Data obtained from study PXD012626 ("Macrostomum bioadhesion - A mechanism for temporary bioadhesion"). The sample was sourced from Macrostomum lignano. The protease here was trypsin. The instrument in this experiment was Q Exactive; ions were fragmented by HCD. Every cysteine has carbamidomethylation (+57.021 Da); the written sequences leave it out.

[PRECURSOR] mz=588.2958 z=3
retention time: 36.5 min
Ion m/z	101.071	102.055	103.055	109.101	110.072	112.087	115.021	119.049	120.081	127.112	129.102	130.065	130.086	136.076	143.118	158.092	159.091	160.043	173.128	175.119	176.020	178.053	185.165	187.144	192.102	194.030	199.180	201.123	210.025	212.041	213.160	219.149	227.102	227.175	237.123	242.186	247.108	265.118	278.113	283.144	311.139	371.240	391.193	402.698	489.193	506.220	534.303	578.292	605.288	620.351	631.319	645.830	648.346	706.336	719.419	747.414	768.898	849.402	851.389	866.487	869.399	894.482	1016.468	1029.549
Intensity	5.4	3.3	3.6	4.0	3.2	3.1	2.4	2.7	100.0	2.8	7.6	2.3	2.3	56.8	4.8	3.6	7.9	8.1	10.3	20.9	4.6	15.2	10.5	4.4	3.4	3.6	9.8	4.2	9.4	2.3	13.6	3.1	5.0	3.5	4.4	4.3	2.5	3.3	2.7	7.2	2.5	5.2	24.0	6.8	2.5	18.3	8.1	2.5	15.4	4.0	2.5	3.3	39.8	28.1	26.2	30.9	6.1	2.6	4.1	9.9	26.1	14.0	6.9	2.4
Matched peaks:
  175.119 y1 +R
  391.193 y3 +SE
  506.220 y4 +D
  605.288 y5 +V
  706.336 y6 +T
  869.399 y7 +Y
  1016.468 y8 +F
  371.240 b3 +RLT
  534.303 b4 +Y
  648.346 b5 +N
  747.414 b6 +V
  894.482 b7 +F
  158.092 y1-NH3
  489.193 y4-NH3
  851.389 y7-H2O
  631.319 b5-NH3
  620.351 a5
  719.419 a6
  866.487 a7
  173.128 int. TV-CO
  201.123 int. TV
  237.123 int. TY-CO
  247.108 int. TY-H2O
  265.118 int. TY
  278.113 int. YN
  283.144 int. FY-CO
  311.139 int. FY
  102.055 imm E
  112.087 imm R-NH3
  120.081 imm F
  136.076 imm Y
Best candidate: RLTYNVFYTVDSER
Estimated confidence: secure
PTMs: none; Theoretical neutral mass: 1761.8686 Da; Error: -1.7 ppm; Backbone bonds with an ion: 10 of 13; Residues whose order the peaks leave open: R1-T3, S12-E13